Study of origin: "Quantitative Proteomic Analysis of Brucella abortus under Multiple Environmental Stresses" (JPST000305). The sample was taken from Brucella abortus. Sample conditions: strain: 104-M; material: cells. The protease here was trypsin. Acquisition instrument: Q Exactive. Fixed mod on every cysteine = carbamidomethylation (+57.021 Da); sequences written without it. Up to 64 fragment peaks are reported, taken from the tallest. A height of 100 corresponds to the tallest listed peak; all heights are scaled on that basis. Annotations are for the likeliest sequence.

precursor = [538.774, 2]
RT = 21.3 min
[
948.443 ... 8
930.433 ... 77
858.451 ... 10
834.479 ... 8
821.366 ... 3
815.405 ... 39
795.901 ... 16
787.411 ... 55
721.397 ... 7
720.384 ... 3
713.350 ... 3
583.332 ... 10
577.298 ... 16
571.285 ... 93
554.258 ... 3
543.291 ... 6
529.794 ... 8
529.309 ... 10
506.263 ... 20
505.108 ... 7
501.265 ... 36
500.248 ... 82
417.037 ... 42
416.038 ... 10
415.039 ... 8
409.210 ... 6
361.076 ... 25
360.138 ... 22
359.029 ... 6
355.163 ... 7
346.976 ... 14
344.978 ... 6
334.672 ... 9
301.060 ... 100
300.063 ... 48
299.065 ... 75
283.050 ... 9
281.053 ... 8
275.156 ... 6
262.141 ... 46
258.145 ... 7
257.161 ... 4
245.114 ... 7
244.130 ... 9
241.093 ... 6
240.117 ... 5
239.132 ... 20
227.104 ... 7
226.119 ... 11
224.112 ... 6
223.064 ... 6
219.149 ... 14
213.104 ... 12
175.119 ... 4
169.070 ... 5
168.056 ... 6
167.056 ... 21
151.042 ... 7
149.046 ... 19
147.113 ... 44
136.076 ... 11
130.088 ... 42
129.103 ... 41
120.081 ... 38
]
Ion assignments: 147.11 -> y(1); 262.14 -> y(2); 409.21 -> y(3); 506.26 -> y(4); 577.30 -> y(5); 821.37 -> y(7); 500.25 -> b(4); 571.29 -> b(5); 334.67 -> b(6)^2; 815.41 -> b(7); 930.43 -> b(8); 129.10 -> y(1)-18; 130.09 -> y(1)-17; 244.13 -> y(2)-18; 245.11 -> y(2)-17; 554.26 -> b(5)-17; 543.29 -> a(5); 787.41 -> a(7); 120.08 -> immonium F
Candidate peptides: {"VREDAPFDK": "99%"}
Modifications: none; Formula: C47H73N13O16; Theoretical neutral mass: 1075.5298 Da; Bond coverage: 6 of 8; Protein match: S-(hydroxymethyl)glutathione dehydrogenase (BruAb1_0127, Q57FP2); Residues: 155-163; Species: Brucella abortus; Stretches of unproven order: V1-R2, E3-D4